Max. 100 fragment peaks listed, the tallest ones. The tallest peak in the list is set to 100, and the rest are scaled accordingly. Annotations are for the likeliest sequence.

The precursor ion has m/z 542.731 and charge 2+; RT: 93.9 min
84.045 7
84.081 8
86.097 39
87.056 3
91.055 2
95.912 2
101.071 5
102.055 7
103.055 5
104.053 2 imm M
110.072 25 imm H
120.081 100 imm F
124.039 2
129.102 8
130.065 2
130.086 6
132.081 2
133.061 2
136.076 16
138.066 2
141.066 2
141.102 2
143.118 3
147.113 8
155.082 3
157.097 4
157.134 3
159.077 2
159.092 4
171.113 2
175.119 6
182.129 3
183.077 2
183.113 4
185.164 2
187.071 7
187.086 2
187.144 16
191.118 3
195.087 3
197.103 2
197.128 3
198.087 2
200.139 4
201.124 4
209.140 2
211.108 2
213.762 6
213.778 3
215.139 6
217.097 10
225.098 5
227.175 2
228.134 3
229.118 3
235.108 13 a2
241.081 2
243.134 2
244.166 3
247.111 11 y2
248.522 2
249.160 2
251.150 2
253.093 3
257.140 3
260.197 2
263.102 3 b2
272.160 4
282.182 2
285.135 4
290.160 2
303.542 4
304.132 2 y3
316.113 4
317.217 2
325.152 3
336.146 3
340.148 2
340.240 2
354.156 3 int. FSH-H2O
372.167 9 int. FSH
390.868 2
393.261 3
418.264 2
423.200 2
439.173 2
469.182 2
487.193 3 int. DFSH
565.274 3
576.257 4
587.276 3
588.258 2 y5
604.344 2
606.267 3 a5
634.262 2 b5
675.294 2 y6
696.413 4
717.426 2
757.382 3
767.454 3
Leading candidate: FDFSHFGPM
Estimated confidence: 60%

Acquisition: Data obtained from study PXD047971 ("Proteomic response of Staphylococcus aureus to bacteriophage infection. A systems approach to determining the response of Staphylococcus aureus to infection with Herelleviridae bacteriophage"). Material from Staphylococcus aureus was analysed. Experimental condition: strain: SA191REV (sequence type 239); material: cells; medium: LB. Proteolysis was carried out with trypsin. What were the spectra measured on? Q Exactive HF.